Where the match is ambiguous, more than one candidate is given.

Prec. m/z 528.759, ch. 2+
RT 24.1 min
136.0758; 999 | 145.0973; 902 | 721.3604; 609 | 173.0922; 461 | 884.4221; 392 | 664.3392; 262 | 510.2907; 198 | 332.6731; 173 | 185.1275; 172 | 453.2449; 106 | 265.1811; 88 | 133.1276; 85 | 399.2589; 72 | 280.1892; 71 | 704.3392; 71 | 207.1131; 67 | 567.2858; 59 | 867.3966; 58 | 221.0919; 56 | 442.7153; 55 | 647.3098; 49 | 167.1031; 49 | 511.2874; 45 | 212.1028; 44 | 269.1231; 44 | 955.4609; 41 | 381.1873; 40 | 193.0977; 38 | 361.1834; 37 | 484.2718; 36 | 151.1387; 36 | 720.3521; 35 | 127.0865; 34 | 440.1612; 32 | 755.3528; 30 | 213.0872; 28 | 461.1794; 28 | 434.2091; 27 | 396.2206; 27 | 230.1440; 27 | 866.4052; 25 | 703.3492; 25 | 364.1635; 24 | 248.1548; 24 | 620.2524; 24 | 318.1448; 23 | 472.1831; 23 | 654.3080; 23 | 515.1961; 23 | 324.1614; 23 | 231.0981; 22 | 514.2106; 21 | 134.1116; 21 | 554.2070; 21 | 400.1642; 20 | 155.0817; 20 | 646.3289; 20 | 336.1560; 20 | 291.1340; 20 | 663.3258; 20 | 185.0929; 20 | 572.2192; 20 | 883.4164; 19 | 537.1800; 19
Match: TAYGPNGMNK(+4)
Reliability: firm, 99%
Modifications: a SILAC label on K10 | Elemental formula: C44H65[2H]4N13O15S | Calculated monoisotopic mass: 1055.5008 Da | Intensity explained: 78% | Cleavages seen: 9 of 9 | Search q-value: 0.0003 | Organism: Homo sapiens
Ion assignments: y_1-H2O (133.1276); y_1-NH3 (134.1116); Imm-Y (136.0758); a_2 (145.0973); y_1 (151.1387); b_2-H2O (155.0817); b_2 (173.0922); int. YG-CO (193.0977); int. PN (212.1028); int. YG (221.0919); y_2-NH3 (248.1548); y_2 (265.1811); int. GPN (269.1231); b_3-H2O (318.1448); y_6-NH3(2+) (324.1614); y_6(2+) (332.6731); b_3 (336.1560); y_7(2+) (361.1834); y_3 (396.2206); int. PNGM (400.1642); y_8(2+) (442.7153); y_4 (453.2449); int. PNGMN (514.2106); y_5 (567.2858); y_6-NH3 (647.3098); y_6 (664.3392); y_7-NH3 (704.3392); y_7 (721.3604); y_8-NH3 (867.3966); y_8 (884.4221); y_9 (955.4609)

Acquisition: Sample species: Homo sapiens. Proteins were digested with trypsin. Spectra were acquired by HCD fragmentation; the instrument was Q Exactive Plus.